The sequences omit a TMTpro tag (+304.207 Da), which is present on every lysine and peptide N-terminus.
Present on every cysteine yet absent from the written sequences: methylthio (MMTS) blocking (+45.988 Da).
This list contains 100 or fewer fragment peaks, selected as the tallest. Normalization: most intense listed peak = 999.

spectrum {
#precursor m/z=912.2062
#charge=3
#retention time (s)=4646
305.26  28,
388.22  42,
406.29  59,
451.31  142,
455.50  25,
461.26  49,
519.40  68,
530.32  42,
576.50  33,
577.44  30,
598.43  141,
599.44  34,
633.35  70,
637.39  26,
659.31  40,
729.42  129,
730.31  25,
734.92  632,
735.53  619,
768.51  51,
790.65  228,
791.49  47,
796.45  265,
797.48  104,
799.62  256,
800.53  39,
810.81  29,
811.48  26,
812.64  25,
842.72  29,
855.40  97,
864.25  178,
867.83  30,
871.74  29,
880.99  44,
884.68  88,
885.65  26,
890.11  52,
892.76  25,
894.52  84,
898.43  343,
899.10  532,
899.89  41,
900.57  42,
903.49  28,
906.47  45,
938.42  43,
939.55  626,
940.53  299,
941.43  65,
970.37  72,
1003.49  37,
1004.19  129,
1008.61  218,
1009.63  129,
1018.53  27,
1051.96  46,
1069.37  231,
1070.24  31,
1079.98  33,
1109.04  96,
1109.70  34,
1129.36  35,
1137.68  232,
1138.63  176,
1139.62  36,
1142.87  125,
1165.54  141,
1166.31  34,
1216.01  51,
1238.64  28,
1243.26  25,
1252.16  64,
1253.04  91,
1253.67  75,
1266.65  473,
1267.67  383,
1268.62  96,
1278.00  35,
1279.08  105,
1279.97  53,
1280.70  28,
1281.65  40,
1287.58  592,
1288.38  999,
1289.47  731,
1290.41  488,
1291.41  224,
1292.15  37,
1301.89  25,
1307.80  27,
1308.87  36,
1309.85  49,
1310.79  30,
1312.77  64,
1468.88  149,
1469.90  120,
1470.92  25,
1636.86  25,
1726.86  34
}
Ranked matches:
#1 TLGGYLVEEPKPLMFK, 0.99
PTMs: only the fixed ones; Chemical formula: C110[13C]21H211N21[15N]6O32S; Theoretical neutral mass: 2733.5961 Da; Precursor mass error: +0.3 ppm; Bond coverage: 11 of 15; From protein: Netrin receptor UNC5B (UNC5B, Q8IZJ1); Protein's organism: Homo sapiens
Ion assignments: b1 at 406.29 | y1 at 451.31 | b2 at 519.40 | y2 at 598.43 | y2 M+1 at 599.44 | b4 at 633.35 | y3 at 729.42 | y3 M+1 at 730.31 | y7^2 at 734.92 | y8-H2O^2 at 790.65 | b5 at 796.45 | b5 M+1 at 797.48 | y8^2 at 799.62 | y9^2 at 864.25 | b11^2 at 898.43 | y5 at 939.55 | y5 M+1 at 940.53 | b7 at 1008.61 | b7 M+1 at 1009.63 | b14^2 at 1069.37 | y14^2 at 1109.04 | b8 at 1137.68 | b8 M+1 at 1138.63 | b15^2 at 1142.87 | y15^2 at 1165.54 | b9 at 1266.65 | b9 M+1 at 1267.67 | y7 at 1468.88 | y7 M+1 at 1469.90

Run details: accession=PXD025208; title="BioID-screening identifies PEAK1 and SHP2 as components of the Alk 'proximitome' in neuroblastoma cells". Source organism: Homo sapiens. Proteolysis: trypsin. Instrument used: Orbitrap Fusion Lumos. Fragmentation used: CID. Expect fragment mass errors of up to 0.5 m/z.